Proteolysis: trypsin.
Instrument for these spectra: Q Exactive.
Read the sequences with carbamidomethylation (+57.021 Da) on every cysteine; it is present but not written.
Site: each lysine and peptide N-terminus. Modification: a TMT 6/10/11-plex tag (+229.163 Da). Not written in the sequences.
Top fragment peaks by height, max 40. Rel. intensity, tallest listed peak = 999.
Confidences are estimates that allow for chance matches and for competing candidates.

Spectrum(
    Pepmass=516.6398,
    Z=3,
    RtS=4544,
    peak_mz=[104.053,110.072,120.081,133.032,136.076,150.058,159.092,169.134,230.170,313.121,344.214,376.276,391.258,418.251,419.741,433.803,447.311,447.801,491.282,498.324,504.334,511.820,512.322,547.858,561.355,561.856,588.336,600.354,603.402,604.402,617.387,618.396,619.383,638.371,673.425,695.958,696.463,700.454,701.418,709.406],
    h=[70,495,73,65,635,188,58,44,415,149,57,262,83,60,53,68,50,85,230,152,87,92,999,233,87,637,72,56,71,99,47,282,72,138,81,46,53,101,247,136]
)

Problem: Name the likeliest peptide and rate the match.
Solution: KHGLEVIYM (confidence 0.99)

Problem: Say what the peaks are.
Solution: imm. M = 104.053 | imm. H = 110.072 | imm. Y = 136.076 | y(1) = 150.058 | whole tag = 230.170 | y(2) = 313.121 | b(3)²⁺ = 391.258 | b(4)²⁺ = 447.801 | b(5)²⁺ = 512.322 | b(6)²⁺ = 561.856 | b(7)²⁺ = 618.396